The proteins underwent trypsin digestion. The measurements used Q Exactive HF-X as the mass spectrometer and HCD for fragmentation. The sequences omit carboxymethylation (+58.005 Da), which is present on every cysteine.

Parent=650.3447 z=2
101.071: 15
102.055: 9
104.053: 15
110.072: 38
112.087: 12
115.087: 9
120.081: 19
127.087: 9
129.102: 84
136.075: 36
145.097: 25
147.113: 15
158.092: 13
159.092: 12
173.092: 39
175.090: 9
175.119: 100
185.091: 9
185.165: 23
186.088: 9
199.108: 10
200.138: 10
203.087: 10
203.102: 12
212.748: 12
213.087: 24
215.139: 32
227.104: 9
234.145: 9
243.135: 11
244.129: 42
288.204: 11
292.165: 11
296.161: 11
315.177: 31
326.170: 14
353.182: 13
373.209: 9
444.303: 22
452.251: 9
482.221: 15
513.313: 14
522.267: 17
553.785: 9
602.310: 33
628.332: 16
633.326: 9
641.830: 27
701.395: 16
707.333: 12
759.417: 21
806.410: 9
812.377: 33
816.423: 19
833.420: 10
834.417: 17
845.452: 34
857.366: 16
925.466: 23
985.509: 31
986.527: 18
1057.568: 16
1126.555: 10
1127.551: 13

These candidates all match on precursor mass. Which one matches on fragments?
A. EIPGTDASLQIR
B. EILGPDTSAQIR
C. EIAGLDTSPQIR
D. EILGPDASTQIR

(C)
b and y ions with a match: 5 for A, 4 for B, 8 for C and 4 for D.

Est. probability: 90%
Peak identities: y1+ = 175.119, y2+ = 288.204, y4+ = 513.313, y6+ = 701.395, y7+ = 816.423, y9+ = 986.527, y10+ = 1057.568, b2+ = 243.135, y1-NH3+ = 158.092, b3-H2O+ = 296.161, b4-H2O+ = 353.182, a1+ = 102.055, a2+ = 215.139, p-NH3++ = 641.830, imm. Q = 101.071, imm. R-NH3 = 112.087
Another precursor seems to contribute: TAAMLSSADAFSK, charge 2, m/z 650.32; its peaks: y1+ = 147.113, b2+ = 173.092, y2+ = 234.145, b3+ = 244.129, y4+ = 452.251, y8+ = 812.377, y9+ = 925.466